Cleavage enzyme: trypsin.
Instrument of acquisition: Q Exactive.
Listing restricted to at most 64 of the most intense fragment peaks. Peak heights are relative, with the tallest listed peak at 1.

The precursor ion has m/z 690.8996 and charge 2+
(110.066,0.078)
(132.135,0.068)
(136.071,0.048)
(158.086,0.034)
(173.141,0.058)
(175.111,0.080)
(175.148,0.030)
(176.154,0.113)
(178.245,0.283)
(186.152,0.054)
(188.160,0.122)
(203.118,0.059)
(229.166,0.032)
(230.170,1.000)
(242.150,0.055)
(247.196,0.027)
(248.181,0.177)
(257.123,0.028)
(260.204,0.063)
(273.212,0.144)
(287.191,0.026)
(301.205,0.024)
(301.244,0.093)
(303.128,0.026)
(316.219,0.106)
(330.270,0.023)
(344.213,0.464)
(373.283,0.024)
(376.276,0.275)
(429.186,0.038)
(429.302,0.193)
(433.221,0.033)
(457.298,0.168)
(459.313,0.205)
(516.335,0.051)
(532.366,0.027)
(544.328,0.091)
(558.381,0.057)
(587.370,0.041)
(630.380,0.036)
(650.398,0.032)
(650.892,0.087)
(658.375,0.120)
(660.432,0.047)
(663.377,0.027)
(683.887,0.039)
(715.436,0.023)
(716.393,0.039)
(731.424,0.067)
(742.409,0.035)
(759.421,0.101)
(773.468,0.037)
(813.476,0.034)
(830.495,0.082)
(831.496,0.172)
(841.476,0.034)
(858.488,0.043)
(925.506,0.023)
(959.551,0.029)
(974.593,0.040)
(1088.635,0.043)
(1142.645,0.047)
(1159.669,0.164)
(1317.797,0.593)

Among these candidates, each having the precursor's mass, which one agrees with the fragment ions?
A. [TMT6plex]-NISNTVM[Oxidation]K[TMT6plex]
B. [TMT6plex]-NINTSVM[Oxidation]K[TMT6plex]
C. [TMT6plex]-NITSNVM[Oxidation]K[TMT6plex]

Result: A, [TMT6plex]-NISNTVM[Oxidation]K[TMT6plex].

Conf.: 0.99
Labelled peaks: 230.170 -> intact tag, 344.213 -> b1, 376.276 -> y1, 459.313 -> y2-CH4SO, 429.302 -> a2, 457.298 -> b2, 658.375 -> b4, 316.219 -> a1, 759.421 -> b5, 544.328 -> b3, 830.495 -> a6, 731.424 -> a5, 558.381 -> y3-CH4SO, 516.335 -> a3, 858.488 -> b6, 773.468 -> y5-CH4SO, 630.380 -> a4, 303.128 -> internal SNT